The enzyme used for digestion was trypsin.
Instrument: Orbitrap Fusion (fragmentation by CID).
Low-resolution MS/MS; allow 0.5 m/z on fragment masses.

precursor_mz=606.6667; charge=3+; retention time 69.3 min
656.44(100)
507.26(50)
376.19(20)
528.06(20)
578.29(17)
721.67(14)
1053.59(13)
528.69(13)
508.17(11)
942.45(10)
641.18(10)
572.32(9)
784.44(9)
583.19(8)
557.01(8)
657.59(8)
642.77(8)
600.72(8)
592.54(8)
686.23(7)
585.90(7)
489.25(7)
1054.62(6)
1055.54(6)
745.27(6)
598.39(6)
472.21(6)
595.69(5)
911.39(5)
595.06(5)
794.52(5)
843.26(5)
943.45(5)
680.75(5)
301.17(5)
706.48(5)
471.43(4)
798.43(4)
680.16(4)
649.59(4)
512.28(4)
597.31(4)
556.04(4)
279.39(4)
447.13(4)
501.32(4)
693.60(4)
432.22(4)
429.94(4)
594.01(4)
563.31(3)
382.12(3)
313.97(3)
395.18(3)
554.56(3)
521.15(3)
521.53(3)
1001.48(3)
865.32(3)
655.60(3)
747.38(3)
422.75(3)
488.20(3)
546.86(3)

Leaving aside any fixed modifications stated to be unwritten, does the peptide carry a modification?
Yes, specifically a TMT 6/10/11-plex tag on the N-terminus and a TMT 6/10/11-plex tag on K12.

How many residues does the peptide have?
Peptide length = 12 residues.

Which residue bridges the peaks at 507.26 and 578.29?
The two peaks differ by 71.03; this matches alanine (A), residue mass 71.04.

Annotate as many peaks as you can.
376.19 is y1, 488.20 is y7 2+, 489.25 is y2-H2O, 507.26 is y2, 508.17 is y2 M+1, 528.06 is b7 2+, 557.01 is b8 2+, 578.29 is y3, 656.44 is b10 2+, 706.48 is y4, 721.67 is b11 2+, 843.26 is b5, 942.45 is b6, 943.45 is b6 M+1

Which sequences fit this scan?
[+229.1629]-MMTSYVIGQAMK[+229.1629]
Match confidence: 99%

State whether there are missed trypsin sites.
No site was missed.

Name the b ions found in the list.
b5, b6, b7, b8, b10 and b11.

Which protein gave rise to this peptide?
D-alanyl-D-alanine carboxypeptidase DacA (dacA, P0AEB4), residues 77 to 88.